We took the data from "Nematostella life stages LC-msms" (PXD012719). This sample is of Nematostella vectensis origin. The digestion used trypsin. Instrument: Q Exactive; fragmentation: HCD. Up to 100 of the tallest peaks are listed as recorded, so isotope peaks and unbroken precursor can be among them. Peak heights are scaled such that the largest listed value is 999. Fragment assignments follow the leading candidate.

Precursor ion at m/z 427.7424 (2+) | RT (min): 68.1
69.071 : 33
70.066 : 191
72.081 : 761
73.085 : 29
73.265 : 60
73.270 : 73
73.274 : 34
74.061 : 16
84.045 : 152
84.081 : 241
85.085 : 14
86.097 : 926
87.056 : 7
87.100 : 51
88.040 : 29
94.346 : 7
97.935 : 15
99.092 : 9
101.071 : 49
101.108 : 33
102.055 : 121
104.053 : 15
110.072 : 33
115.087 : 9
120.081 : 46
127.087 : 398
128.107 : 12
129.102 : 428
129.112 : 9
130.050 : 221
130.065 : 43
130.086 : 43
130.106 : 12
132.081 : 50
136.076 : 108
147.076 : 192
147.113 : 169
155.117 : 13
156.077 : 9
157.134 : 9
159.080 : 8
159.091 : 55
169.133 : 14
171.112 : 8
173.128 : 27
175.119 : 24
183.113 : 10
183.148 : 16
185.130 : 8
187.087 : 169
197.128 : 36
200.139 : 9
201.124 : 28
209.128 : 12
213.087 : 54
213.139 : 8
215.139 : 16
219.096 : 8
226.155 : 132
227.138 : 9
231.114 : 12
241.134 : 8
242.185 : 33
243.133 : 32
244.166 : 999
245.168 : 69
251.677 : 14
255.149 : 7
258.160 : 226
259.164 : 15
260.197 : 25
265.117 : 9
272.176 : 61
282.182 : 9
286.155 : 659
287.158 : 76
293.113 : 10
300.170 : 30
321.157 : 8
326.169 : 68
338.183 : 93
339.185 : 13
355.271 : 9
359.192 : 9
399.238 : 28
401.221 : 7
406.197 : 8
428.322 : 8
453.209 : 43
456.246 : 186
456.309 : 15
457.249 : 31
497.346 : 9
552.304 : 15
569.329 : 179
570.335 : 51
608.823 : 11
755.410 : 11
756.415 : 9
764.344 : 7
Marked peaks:
y(1)+	147.113
y(2)+	244.166
y(3)+	359.192
y(4)+	456.246
y(5)+	569.329
y(6)+	755.410
b(2)+	286.155
b(3)+	399.238
y(1)-H2O+	129.102
y(1)-NH3+	130.086
y(2)-H2O+	226.155
y(2)-NH3+	227.138
y(5)-NH3+	552.304
a(2)+	258.160
int(PD)	213.087
int(WI-CO)	272.176
int(WI)	300.170
int(IPD)	326.169
P immonium	70.066
V immonium	72.081
K-NH3 immonium	84.081
L/I immonium	86.097
D immonium	88.040
K immonium	101.108
W immonium	159.091
V immonium isotope	73.085
K-NH3 immonium isotope	85.085
L/I immonium isotope	87.100
y(2)+ isotope	245.168
a(2)+ isotope	259.164
b(2)+ isotope	287.158
y(4)+ isotope	457.249
y(5)+ isotope	570.335
y(6)+ isotope	756.415
Sequence: VWIPDPK [probable]
PTMs: none | Formula: C42H63N9O10 | Monoisotopic mass: 853.4698 Da | Mass error: +0.5 ppm | Intensity explained: 70% | Bond coverage: 6 of 6 | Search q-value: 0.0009 | Neutral mass: 853.470 Da | Termini: one end was not made by the enzyme